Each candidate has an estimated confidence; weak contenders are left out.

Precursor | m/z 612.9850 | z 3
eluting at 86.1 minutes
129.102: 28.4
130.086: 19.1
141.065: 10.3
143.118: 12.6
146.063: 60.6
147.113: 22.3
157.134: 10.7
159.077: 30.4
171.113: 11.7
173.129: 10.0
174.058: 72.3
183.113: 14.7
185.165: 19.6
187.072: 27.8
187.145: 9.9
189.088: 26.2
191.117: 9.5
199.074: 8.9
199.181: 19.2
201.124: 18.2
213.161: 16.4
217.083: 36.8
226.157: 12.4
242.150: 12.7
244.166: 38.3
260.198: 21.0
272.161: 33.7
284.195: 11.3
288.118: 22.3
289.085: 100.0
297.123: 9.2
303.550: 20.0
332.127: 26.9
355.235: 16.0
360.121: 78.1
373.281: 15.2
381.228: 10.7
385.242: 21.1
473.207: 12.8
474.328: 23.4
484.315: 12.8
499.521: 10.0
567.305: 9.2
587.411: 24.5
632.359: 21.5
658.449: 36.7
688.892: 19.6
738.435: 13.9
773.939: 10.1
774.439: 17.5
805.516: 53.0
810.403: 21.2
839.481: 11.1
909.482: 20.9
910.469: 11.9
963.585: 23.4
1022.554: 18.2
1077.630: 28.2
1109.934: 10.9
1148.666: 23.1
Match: [Acetyl]-MDALSEANGTFALTLLK
Assignment confidence: confident, 99%
Molecular formula: C81H133N19O27S
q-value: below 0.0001
Neutral mass: 1835.933 Da
Interpreted peaks: y1-H2O 129.102; y1-NH3 130.086; internal-GT-H2O 141.065; a1 146.063; y1 147.113; internal-GT 159.077; internal-LS-CO 173.129; b1 174.058; internal-LS-H2O 183.113; internal-DA 187.072; y3^2 187.145; internal-SE-CO 189.088; internal-LS 201.124; internal-SE 217.083; y2 260.198; internal-ALS 272.161; internal-SEA 288.118; b2 289.085; a3 332.127; b3 360.121; y3 373.281; b4 473.207; y4 474.328; y5 587.411; y6 658.449; y7 805.516; y9 963.585; y10 1077.630; y11 1148.666

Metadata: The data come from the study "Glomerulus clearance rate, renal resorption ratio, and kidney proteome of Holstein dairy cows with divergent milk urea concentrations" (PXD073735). The sample comes from Bos taurus. Enzymatic digestion was performed using trypsin. The measurements were made on Q Exactive HF.